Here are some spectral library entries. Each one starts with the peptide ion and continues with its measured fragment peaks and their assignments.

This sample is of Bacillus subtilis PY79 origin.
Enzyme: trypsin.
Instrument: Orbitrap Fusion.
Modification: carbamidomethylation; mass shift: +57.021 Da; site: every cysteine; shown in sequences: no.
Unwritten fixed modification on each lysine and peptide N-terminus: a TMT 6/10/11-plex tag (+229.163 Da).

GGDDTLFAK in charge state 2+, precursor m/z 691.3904
(176.160; 2.86); (188.160; 3.64)
(230.170; 20.91) (whole tag); (259.197; 1.07) (a1)
(259.266; 100.00); (287.192; 2.51) (b1)
(344.214; 1.46) (b2); (362.225; 1.02)
(376.277; 11.98) (y1); (387.256; 1.44)
(435.293; 1.10); (436.257; 1.21)
(447.314; 10.25) (y2); (459.241; 12.94) (b3)
(502.284; 2.14); (574.269; 26.78) (b4)
(579.353; 1.25); (594.383; 11.13) (y3)
(631.289; 2.23); (647.322; 2.74) (a5)
(657.306; 1.63) (b5-18); (669.379; 1.54)
(675.317; 13.34) (b5); (682.387; 1.46) (p-18^2)
(707.468; 4.19) (y4); (744.375; 1.62)
(760.406; 8.45) (a6); (770.391; 1.48) (b6-18)
(788.401; 15.01) (b6); (808.515; 9.67) (y5)
(907.475; 6.77) (a7); (923.543; 5.31) (y6)
(935.470; 14.84) (b7); (1006.508; 6.71) (b8)
(1024.518; 3.79); (1065.524; 1.05)
(1095.589; 1.37) (y8); (1152.612; 4.59)
(1179.626; 1.60); (1205.641; 2.10)
(1206.628; 6.50); (1223.646; 37.28)
Posterior probability: 99%

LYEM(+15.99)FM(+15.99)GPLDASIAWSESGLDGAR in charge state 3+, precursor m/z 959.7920
(101.071; 3.38); (110.071; 9.24)
(115.087; 2.78); (120.081; 15.61) (Imm-F)
(136.076; 16.21) (Imm-Y); (155.082; 4.87)
(175.119; 16.49) (y1); (176.160; 4.57)
(178.231; 12.26); (183.149; 4.14)
(185.092; 4.17); (188.160; 3.59)
(201.124; 3.94); (228.135; 3.74)
(230.171; 31.59) (whole tag); (248.181; 13.60)
(259.267; 100.00); (262.151; 3.43)
(303.178; 17.16) (y3); (315.177; 3.67)
(317.176; 8.27); (326.172; 6.30) (internal-PLD)
(331.219; 3.90); (343.255; 4.84) (b1)
(376.277; 14.11); (383.194; 5.27) (internal-GPLD)
(423.199; 3.79); (430.287; 6.42)
(451.230; 3.24); (463.309; 4.55)
(506.319; 4.44) (b2); (531.335; 4.18)
(539.341; 2.74); (559.331; 9.39)
(588.313; 3.63) (y6); (635.363; 7.07) (b3)
(646.377; 2.98); (672.414; 3.59)
(675.346; 5.02) (y7); (689.404; 3.16)
(718.399; 3.92) (b4-64); (775.403; 6.09)
(780.421; 4.32); (782.399; 13.77) (b4)
(801.457; 5.23); (804.385; 2.87) (y8)
(858.478; 5.84); (865.468; 4.25) (b5-64)
(891.419; 10.61) (y9); (901.473; 3.44) (a5)
(929.467; 11.57) (b5); (1008.535; 6.37)
(1012.504; 6.20) (b6-64); (1021.542; 4.00)
(1033.546; 3.12); (1069.529; 4.58) (b7-64)
(1076.504; 4.33) (b6); (1077.501; 18.51) (y10)
(1133.520; 8.62) (b7); (1148.538; 11.22) (y11)
(1299.637; 3.65); (1321.616; 4.62)
(2382.137; 2.96); (3679.751; 4.55)
Posterior probability: 99%